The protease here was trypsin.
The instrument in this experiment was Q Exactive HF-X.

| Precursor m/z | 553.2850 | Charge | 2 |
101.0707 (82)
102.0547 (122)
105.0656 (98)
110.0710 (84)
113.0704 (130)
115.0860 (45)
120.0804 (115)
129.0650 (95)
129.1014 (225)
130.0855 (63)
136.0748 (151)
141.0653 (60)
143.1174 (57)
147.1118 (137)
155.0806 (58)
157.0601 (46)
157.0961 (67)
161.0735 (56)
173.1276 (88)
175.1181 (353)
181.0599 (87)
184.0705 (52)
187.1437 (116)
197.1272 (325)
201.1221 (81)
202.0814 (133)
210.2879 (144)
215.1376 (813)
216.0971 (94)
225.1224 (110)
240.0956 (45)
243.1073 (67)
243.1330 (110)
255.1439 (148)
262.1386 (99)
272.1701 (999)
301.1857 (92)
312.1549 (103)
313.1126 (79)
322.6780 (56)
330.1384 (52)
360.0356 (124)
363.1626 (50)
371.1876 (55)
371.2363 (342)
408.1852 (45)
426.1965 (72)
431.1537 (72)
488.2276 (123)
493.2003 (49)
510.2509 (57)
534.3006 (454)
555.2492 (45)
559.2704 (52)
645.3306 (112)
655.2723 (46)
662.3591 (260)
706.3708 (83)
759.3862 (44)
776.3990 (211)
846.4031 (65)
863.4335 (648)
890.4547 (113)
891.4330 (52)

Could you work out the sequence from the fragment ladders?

Taking the precursor at m/z 553.2850 with its charge of 2+, we get a neutral mass of 1104.555 Da.

For the y series, read from the C-terminus and start from water plus a proton (19.018):
y1 175.1181: +156.1003 = R
y2 272.1701: +97.0520 = P
y3 371.2363: +99.0662 = V
y4 534.3006: +163.0643 = Y
y5 662.3591: +128.0585 = Q
y6 776.3990: +114.0399 = N
y7 863.4335: +87.0345 = S
How far from the last y ion to MH+? 242.13 = a gap that may be E + L/I, or K + N (this step gives no order)

Together the steps give [gap 242.13]SNQYVPR, with each open stretch written as its mass.

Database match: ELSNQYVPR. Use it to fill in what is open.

The gap of 242.13 is EL, calculated 242.127.
Whole peptide: calculated 1104.556 Da, measured 1104.555.

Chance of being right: 99%
Fragment annotation:
y2: 272.1701
a2: 215.1376
y7: 863.4335
y4: 534.3006
y1: 175.1181
y3: 371.2363
int VP: 197.1272
y5: 662.3591
y6: 776.3990
immonium Y: 136.0748
y2-NH3: 255.1439
int SN: 202.0814
a1: 102.0547
y5-NH3: 645.3306
b2: 243.1330
b2-H2O: 225.1224
b3-H2O: 312.1549
int LS-CO: 173.1276
immonium Q: 101.0707
int LS: 201.1221
b4-H2O: 426.1965
int NQ: 243.1073
y7-NH3: 846.4031
int SNQ: 330.1384
int SN-H2O: 184.0705
int SNQY: 493.2003